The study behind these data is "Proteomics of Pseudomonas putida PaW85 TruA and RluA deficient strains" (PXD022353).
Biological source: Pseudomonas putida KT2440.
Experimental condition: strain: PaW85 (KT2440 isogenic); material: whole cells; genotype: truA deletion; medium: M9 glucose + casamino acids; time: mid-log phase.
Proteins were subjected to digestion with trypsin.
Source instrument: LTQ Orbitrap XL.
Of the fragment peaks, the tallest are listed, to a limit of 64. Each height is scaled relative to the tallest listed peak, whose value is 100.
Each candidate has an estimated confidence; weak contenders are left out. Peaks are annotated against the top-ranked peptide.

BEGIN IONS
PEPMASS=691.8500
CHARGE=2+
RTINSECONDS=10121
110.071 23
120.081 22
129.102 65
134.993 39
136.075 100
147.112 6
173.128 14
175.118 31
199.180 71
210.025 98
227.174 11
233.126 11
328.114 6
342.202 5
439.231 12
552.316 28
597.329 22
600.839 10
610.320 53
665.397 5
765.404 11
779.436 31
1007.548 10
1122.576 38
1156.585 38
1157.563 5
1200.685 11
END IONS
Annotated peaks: [(136.08, "imm Y"), (175.12, "y1"), (199.18, "LL-CO internal"), (227.17, "LL internal"), (233.13, "a2"), (328.11, "PDD internal"), (439.23, "y3"), (552.32, "y4"), (610.32, "y10²⁺"), (665.40, "y5"), (779.44, "y6"), (1007.55, "y8"), (1122.58, "y9")]
Candidate: YPDDLNLLYTR, favoured; or YPDDINLLYTR, outside chance
Observed mass: 1381.685 Da